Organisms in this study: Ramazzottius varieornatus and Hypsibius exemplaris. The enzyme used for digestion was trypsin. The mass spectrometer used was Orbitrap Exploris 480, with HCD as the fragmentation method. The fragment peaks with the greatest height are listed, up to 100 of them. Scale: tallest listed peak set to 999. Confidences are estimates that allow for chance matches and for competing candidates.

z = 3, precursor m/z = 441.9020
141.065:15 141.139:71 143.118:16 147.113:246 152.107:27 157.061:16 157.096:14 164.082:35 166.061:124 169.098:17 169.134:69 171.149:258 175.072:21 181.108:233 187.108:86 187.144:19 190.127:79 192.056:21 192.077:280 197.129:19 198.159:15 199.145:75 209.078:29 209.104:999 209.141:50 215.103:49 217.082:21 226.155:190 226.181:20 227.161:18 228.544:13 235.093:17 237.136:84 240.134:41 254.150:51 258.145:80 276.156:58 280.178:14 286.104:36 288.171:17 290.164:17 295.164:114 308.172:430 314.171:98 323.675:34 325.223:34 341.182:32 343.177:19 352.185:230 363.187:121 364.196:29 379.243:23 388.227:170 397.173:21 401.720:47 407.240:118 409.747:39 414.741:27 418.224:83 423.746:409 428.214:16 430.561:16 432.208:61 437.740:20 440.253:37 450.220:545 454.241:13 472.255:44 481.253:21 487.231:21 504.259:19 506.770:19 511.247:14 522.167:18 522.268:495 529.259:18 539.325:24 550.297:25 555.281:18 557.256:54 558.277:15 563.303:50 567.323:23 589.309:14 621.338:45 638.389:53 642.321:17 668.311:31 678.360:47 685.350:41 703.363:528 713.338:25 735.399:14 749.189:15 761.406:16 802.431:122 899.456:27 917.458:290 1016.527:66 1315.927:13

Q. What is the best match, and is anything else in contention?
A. AHVVDVGT(-18.01)ISSEK (confidence 90%)

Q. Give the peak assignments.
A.
- internal GT(-18.01), 141.07
- y1, 147.11
- internal SS-H2O, 157.06
- internal VG, 157.10
- internal T(-18.01)I-CO, 169.13
- internal VV-CO, 171.15
- internal SS, 175.07
- a2, 181.11
- internal VD-CO, 187.11
- internal T(-18.01)I, 197.13
- internal VV, 199.15
- b2, 209.10
- internal HV-CO, 209.14
- internal VD, 215.10
- internal SE, 217.08
- internal HV, 237.14
- internal VGT(-18.01), 240.13
- internal GT(-18.01)I, 254.15
- y2-H2O, 258.15
- y2, 276.16
- a3, 280.18
- b3-H2O, 290.16
- b3, 308.17
- internal VVD, 314.17
- y6²⁺, 323.68
- internal GT(-18.01)IS, 341.18
- y7-H2O²⁺, 343.18
- y7²⁺, 352.19
- y3, 363.19
- a4, 379.24
- y8²⁺, 401.72
- b4, 407.24
- y12³⁺, 418.22
- y4-H2O, 432.21
- b9²⁺, 437.74
- y4, 450.22
- b10-H2O²⁺, 472.26
- b5-H2O, 504.26
- b5, 522.27
- y5, 563.30
- b6, 621.34
- b7, 678.36
- y7-H2O, 685.35
- y7, 703.36
- y8, 802.43
- y9-H2O, 899.46
- y9, 917.46
- y10, 1016.53